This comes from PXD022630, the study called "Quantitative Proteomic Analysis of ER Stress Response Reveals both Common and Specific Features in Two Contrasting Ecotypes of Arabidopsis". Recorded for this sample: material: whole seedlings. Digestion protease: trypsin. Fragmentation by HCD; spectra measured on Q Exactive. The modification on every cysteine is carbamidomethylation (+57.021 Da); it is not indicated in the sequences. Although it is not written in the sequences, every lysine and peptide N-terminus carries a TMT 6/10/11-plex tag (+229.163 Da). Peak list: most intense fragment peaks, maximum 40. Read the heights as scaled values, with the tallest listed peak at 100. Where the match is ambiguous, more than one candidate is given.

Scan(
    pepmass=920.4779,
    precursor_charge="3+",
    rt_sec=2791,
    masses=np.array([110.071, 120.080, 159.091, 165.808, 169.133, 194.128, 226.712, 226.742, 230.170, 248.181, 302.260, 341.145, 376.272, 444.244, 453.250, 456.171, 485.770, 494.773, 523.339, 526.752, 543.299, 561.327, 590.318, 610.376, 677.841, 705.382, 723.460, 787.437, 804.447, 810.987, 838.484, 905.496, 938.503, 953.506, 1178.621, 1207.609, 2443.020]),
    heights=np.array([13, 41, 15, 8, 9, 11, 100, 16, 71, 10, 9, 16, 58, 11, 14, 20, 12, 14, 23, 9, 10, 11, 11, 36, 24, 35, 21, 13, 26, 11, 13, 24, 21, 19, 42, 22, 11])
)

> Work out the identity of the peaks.
376.272 (y1), 523.339 (y2), 610.376 (y3), 723.460 (y4), 838.484 (y5), 953.506 (y6), 1178.621 (y8), 561.327 (b3), 705.382 (b5), 804.447 (b6), 905.496 (b7), 1207.609 (b10), 341.145 (internal PQD), 453.250 (internal LNPQ), 456.171 (internal PQDD), 120.080 (Imm-F), 230.170 (cleaved tag)

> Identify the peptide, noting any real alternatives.
SLMGSVTTSNFLNPQDDLSFK, confident, 99%

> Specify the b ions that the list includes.
b3, b5, b6, b7 and b10.

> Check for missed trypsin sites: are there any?
No.

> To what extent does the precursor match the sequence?
The theoretical value, m/z 920.4824, yields a relative error of -4.9 ppm.

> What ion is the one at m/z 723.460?
m/z 723.460 = y4; the last 4 residues (LSFK), charge 1+.